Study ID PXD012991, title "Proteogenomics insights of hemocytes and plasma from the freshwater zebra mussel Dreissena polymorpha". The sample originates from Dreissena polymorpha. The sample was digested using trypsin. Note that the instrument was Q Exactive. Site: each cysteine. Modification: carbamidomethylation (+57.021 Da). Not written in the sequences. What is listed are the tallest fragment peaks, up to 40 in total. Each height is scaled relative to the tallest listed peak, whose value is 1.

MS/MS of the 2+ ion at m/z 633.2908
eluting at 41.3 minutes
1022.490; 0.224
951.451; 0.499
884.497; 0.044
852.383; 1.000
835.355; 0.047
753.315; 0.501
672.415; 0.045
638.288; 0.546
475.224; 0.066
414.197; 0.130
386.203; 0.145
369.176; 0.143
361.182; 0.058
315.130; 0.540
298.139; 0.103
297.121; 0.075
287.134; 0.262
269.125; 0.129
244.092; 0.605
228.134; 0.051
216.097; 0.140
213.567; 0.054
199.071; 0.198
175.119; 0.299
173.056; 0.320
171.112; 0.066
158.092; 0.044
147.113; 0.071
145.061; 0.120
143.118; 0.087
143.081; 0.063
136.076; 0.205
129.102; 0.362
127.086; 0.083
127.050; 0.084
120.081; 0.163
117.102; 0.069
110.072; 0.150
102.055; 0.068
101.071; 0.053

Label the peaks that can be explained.
175.119 y(1) +R | 361.182 y(3) +GE | 475.224 y(4) +N | 638.288 y(5) +Y | 753.315 y(6) +D | 852.383 y(7) +V | 951.451 y(8) +V | 1022.490 y(9) +A | 173.056 b(2) +N(deam)G | 244.092 b(3) +A | 315.130 b(4) +A | 414.197 b(5) +V | 158.092 y(1)-17 | 287.134 y(2)-17 | 835.355 y(7)-17 | 297.121 b(4)-18 | 145.061 a(2) | 216.097 a(3) | 386.203 a(5) | 143.081 internal AA | 143.118 internal AV-28 | 171.112 internal AV | 102.055 immonium E | 136.076 immonium Y

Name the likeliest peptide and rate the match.
N(deam)GAAVVDYNGER
Probability correct: 0.98

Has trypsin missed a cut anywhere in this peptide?
It has none.

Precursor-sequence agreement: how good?
Using the theoretical m/z of 633.2915, one obtains an error of -1.1 ppm.

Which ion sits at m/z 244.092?
m/z: 244.092 | Ion: b(3) | Description: the first 3 residues (NGA), charge 1+

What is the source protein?
Protein disulfide-isomerase (DPMN_032325, A0A9D4M3R1), residues 445 to 456.